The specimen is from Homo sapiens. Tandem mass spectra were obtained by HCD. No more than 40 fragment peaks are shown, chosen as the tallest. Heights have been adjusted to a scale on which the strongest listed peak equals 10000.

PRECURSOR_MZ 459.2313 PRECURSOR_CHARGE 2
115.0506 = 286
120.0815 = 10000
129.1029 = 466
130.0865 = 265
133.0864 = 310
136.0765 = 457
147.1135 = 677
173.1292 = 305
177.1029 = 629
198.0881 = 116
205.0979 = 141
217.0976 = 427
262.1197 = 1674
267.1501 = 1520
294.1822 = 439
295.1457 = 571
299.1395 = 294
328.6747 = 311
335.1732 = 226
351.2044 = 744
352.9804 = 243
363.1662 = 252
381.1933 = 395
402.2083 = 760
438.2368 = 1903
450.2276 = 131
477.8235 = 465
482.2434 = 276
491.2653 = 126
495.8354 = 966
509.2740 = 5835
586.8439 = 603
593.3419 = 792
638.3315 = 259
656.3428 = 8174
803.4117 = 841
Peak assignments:
- 147.1135: y1 +K
- 294.1822: y2 +F
- 351.2044: y3 +G
- 438.2368: y4 +S
- 509.2740: y5 +A
- 656.3428: y6 +F
- 328.6747: y6(2+)
- 803.4117: y7 +F
- 402.2083: y7(2+)
- 115.0506: b2 +GG
- 262.1197: b3 +F
- 129.1029: y1-H2O
- 130.0865: y1-NH3
- 491.2653: y5-H2O
- 638.3315: y6-H2O
- 450.2276: parent-H2O(2+)
- 177.1029: internal GF-CO
- 205.0979: internal GF
- 267.1501: internal FF-CO
- 295.1457: internal FF
- 363.1662: internal FASG
- 120.0815: immonium F
First choice: GGFFASGFK (prob. 0.99)
Modifications: none | Molecular formula: C45H60N10O11 | Calculated mass: 916.4443 Da | Precursor mass error: +4.1 ppm | Neutral mass: 916.448 Da | Stretches of unproven order: none